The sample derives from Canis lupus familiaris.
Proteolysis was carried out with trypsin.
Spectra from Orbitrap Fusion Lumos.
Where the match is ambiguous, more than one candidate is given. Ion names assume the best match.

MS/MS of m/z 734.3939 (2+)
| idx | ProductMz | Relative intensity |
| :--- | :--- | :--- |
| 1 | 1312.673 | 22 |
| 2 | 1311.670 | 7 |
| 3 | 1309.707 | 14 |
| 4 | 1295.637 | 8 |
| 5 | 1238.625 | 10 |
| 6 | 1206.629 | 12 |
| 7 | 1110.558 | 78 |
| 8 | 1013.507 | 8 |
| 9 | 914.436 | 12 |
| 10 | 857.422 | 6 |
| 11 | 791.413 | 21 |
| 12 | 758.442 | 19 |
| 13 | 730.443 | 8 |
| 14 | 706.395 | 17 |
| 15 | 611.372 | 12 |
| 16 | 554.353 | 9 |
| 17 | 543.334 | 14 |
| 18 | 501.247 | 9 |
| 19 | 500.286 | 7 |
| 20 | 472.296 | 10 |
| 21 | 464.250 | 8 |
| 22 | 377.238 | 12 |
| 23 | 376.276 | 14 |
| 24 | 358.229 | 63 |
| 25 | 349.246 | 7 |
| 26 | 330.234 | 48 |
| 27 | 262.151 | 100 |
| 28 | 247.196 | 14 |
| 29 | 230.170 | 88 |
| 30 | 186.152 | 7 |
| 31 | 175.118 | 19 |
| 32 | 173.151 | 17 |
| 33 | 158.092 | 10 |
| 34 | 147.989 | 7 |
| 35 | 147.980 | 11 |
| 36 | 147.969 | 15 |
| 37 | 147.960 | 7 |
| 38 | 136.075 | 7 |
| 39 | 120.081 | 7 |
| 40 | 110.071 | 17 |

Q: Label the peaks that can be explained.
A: 175.118 [y1 +R]; 262.151 [y2 +S]; 857.422 [y7]; 914.436 [y8 +G]; 1013.507 [y9 +V]; 1110.558 [y10 +P]; 358.229 [b1 +[+229.1629]-Q]; 554.353 [b3 +PV]; 611.372 [b4 +G]; 758.442 [b5 +F]; 1206.629 [b9]; 158.092 [y1-17]; 330.234 [a1]; 730.443 [a5]; 500.286 [internal-PVGFV]; 120.081 [Imm-F]; 230.170 [tag ion]

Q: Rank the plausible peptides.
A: [+229.1629]-QPVGFVSFDSR
Confidence in the match: 99%
Runners-up: none close

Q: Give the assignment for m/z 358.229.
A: For m/z 358.229, the assignment is b1: the first residue (Q), charge 1+.

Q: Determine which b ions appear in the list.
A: b1, b3, b4, b5 and b9.

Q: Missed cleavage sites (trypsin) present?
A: Zero missed sites.